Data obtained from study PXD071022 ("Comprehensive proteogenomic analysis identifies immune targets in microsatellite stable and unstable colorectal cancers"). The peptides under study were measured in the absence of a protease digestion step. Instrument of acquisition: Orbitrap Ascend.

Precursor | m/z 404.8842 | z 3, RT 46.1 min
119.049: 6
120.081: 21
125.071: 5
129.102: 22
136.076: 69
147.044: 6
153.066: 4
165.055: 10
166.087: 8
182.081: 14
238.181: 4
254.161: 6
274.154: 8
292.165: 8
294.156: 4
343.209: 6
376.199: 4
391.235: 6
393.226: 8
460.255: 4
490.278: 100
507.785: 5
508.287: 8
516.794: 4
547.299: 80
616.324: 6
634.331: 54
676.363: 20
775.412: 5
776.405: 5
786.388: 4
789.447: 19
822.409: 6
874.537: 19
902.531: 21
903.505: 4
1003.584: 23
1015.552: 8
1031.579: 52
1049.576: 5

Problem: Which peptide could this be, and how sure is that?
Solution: YKVSTSGPRAF
Chance of being right: 99%

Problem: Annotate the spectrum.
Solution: 166.087 y1 +F | 393.226 y3 +RA | 490.278 y4 +P | 547.299 y5 +G | 274.154 y5^2 | 634.331 y6 +S | 822.409 y8 +ST | 1049.576 y10 +KV | 292.165 b2 +YK | 391.235 b3 +V | 376.199 y3-NH3 | 616.324 y6-H2O | 460.255 b4-H2O | 254.161 internal-PR | 120.081 F immonium | 136.076 Y immonium

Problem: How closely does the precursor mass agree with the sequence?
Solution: Referenced to the computed m/z of 404.8839, the error is +0.7 ppm.